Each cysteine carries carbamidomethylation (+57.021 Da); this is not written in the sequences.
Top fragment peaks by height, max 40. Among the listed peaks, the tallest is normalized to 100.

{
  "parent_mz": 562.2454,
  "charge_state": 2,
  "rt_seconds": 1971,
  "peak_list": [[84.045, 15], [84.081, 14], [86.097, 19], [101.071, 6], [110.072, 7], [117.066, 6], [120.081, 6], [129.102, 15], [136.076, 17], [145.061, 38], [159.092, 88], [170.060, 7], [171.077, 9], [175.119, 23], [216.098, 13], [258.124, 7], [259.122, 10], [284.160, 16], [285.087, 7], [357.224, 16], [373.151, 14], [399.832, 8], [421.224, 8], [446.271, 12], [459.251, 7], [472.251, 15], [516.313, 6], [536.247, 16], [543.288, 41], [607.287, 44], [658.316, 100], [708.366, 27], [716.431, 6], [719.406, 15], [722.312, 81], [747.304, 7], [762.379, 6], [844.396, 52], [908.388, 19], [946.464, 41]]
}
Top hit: SGAWDADM(+15.99)VR (confidence 99%)
Modifications: oxidation on M8 | Theoretical neutral mass: 1122.4764 Da | Precursor error: -0.1 ppm | Share of listed intensity explained: 67% | From protein: Spectrin alpha chain (A0A5K4F8H0) | Organism: Schistosoma mansoni | Precursor neutral mass: 1122.476 Da | Residues whose order the peaks leave open: S1-G2, M8-V9
Peak identities: a2 at 117.066, b2 at 145.061, imm(W) at 159.092, y1 at 175.119, b3 at 216.098, y3-CH4SO at 357.224, int. AWD at 373.151, y3 at 421.224, y4-CH4SO at 472.251, y4 at 536.247, y5-CH4SO at 543.288, y5 at 607.287, y6-CH4SO at 658.316, y6 at 722.312, y7-CH4SO at 844.396, y7 at 908.388

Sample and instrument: In terms of species, the sample is from Schistosoma mansoni. Recorded for this sample: material: esophageal fragment; time: adult, 45 days after mouse infection. Peptides were generated by digestion with trypsin.